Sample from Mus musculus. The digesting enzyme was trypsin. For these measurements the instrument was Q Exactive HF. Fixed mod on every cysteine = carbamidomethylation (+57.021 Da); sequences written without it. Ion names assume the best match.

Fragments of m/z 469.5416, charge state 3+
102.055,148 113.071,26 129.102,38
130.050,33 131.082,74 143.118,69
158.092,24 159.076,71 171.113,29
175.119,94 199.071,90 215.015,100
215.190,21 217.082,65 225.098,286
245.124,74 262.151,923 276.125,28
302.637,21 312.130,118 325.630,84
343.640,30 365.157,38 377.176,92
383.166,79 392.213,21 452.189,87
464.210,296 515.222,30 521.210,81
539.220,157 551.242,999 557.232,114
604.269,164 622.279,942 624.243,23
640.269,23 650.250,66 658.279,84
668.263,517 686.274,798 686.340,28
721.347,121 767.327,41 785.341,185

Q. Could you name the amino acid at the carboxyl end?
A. Arginine, R.

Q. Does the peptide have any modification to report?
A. No, nothing to report.

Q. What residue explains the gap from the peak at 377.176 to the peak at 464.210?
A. Observed 87.034, residue mass 87.032, matched to serine (S).

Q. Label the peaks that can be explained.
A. 175.119 [y(1) +R]; 262.151 [y(2) +S]; 377.176 [y(3) +D]; 464.210 [y(4) +S]; 551.242 [y(5) +S]; 276.125 [y(5)++]; 622.279 [y(6) +A]; 721.347 [y(7) +V]; 225.098 [b(2) +SH]; 312.130 [b(3) +S]; 383.166 [b(4) +A]; 557.232 [b(6) +SS]; 686.274 [b(7) +E]; 343.640 [b(7)++]; 785.341 [b(8) +V]; 158.092 [y(1)-NH3]; 245.124 [y(2)-NH3]; 604.269 [y(6)-H2O]; 302.637 [y(6)-H2O++]; 365.157 [b(4)-H2O]; 452.189 [b(5)-H2O]; 539.220 [b(6)-H2O]; 668.263 [b(7)-H2O]; 767.327 [b(8)-H2O]; 658.279 [a(7)]; 131.082 [internal SA-CO]; 143.118 [internal VA-CO]; 159.076 [internal SA]; 171.113 [internal VA]; 199.071 [internal SE-H2O]; 217.082 [internal SE]; 102.055 [Imm-E]

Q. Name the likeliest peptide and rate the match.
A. SHSASSEVASSDSR (very strong, 99%)